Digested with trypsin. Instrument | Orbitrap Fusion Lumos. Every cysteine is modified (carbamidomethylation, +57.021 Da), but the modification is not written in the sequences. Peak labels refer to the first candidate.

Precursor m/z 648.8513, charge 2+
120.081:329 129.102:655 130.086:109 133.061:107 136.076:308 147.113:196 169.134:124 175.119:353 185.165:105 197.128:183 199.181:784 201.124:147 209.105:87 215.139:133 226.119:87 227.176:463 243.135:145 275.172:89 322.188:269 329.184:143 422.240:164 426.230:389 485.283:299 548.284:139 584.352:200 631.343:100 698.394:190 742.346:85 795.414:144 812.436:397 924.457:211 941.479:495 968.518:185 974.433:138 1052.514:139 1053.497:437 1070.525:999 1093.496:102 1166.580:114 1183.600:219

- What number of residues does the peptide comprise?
  It has 11 residues.

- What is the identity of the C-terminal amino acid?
  N (asparagine).

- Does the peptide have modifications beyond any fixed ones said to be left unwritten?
  No, none to report.

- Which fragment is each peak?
  1070.525 is y_9; 199.181 is a_2; 941.479 is y_8; 227.176 is b_2; 1053.497 is y_9-NH3; 812.436 is y_7; 485.283 is y_4; 1183.600 is y_10; 924.457 is y_8-NH3; 584.352 is y_5; 698.394 is y_6; 968.518 is b_8; 197.128 is internal PV; 243.135 is internal LE; 795.414 is y_7-NH3; 329.184 is y_3; 1052.514 is y_9-H2O; 215.139 is internal LE-CO; 169.134 is internal PV-CO; 1166.580 is y_10-NH3; 133.061 is y_1

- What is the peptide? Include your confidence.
  ILEENNVRPVN, probability 99%

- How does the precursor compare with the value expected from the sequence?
  Expected m/z 648.8490; deviation +3.6 ppm.

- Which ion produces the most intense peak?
  The signal at m/z 1070.525 is annotated y_9: the last 9 residues (EENNVRPVN), charge 1+.

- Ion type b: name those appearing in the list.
  b2 and b8.

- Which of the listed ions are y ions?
  y1, y3, y4, y5, y6, y7, y8, y9 and y10.